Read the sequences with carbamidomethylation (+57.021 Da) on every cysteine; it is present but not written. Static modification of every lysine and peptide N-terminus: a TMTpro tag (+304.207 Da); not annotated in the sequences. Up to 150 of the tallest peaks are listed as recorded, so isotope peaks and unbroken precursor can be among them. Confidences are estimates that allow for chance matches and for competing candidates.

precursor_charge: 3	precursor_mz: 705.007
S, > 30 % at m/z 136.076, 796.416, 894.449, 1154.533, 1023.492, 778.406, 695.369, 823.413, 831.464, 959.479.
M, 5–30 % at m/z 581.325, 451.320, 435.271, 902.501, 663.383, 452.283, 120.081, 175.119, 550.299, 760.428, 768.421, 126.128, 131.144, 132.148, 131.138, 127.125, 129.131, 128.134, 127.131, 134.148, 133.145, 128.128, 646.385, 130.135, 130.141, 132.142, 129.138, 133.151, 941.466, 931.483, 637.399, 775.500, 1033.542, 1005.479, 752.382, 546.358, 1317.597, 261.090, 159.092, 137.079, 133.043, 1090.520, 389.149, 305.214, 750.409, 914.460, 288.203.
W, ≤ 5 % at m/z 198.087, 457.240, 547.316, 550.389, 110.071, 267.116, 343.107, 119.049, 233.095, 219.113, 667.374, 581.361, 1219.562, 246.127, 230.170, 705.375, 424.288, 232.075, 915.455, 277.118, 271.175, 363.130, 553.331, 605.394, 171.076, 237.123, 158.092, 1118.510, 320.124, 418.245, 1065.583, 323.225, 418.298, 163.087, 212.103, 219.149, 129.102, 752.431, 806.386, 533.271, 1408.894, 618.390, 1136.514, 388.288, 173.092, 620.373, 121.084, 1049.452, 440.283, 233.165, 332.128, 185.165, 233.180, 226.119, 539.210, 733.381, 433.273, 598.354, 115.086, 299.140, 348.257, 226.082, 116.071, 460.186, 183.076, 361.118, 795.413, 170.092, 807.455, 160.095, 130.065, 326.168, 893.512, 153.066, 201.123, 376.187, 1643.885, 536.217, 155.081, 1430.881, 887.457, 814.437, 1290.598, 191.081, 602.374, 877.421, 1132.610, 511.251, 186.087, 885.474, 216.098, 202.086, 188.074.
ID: FENTYMEACLDFIR
Conf.: 99%
Elemental formula: C88[13C]7H142N20[15N]2O28S2
Explained intensity: 75%
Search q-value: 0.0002
Protein: 4'-phosphopantetheine phosphatase (Pank4, Q923S8)
Protein positions: 96-109
Organism: Rattus norvegicus
Precursor neutral mass: 2111.999 Da
Residues the ladder does not order: none
Matched peaks: y1 at 175.119 | y2 at 288.203 | y3 at 435.271 | y4 at 550.299 | y5 at 663.383 | y6 at 823.413 | y7 at 894.449 | y8 at 1023.492 | y9 at 1154.533 | y10 at 1317.597 | b1 at 452.283 | b2 at 581.325 | b3 at 695.369 | b4 at 796.416 | b5 at 959.479 | b6 at 1090.520 | b7 at 1219.562 | b8 at 1290.598 | y1-NH3 at 158.092 | y2-NH3 at 271.175 | y3-NH3 at 418.245 | y4-NH3 at 533.271 | y6-NH3 at 806.386 | y7-NH3 at 877.421 | y8-H2O at 1005.479 | y9-H2O at 1136.514 | b4-H2O at 778.406 | b5-H2O at 941.466 | a1 at 424.288 | a2 at 553.331 | a3 at 667.374 | a4 at 768.421 | a5 at 931.483 | int. NT-H2O at 198.087 | int. NT at 216.098 | int. AC at 232.075 | int. ME-CO at 233.095 | int. ME at 261.090 | int. MEA at 332.128 | int. EAC-H2O at 343.107 | int. EAC at 361.118 | int. LDF at 376.187 | int. CLD at 389.149 | int. ACLD at 460.186 | int. CLDF at 536.217 | immonium F at 120.081 | immonium C(cam) at 133.043 | immonium Y at 136.076 | cleaved tag at 305.214 | tag reporter at 126.128 | tag reporter at 127.125 | tag reporter at 127.131 | tag reporter at 128.128 | tag reporter at 128.134 | tag reporter at 129.131 | tag reporter at 129.138 | tag reporter at 130.135 | tag reporter at 130.141 | tag reporter at 131.138 | tag reporter at 131.144 | tag reporter at 132.142 | tag reporter at 132.148 | tag reporter at 133.145 | tag reporter at 133.151 | tag reporter at 134.148 | immonium F isotope at 121.084 | immonium Y isotope at 137.079

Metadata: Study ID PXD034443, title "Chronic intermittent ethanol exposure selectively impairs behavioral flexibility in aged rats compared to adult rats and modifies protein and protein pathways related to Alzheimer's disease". The sample was prepared from Rattus norvegicus. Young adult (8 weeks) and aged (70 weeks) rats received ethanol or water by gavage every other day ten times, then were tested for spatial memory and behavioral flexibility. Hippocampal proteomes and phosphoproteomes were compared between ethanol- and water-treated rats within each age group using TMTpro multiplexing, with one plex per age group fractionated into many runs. The digestion used trypsin. Instrument: Q Exactive HF.